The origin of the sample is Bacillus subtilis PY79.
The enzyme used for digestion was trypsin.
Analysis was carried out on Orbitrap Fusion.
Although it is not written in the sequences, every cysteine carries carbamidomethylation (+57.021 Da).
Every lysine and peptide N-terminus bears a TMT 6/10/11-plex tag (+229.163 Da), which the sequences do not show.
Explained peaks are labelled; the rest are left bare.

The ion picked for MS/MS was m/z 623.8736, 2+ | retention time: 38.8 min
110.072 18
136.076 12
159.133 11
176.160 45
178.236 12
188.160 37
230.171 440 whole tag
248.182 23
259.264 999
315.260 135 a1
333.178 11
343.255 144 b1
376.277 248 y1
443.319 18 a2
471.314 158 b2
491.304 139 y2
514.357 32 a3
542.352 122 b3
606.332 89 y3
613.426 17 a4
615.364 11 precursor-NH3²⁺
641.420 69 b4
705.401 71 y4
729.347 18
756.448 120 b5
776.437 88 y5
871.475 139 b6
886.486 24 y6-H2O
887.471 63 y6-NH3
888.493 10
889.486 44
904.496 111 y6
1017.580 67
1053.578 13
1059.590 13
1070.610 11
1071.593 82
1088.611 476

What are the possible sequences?
IQAVDDK (prob. 99%)

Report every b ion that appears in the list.
b1, b2, b3, b4, b5 and b6.

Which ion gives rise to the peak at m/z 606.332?
Peak m/z 606.332 -> y3: the last 3 residues (DDK), charge 1+.

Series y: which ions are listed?
y1, y2, y3, y4, y5 and y6.

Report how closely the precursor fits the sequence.
Theoretical m/z = 623.8740, thus error = -0.6 ppm.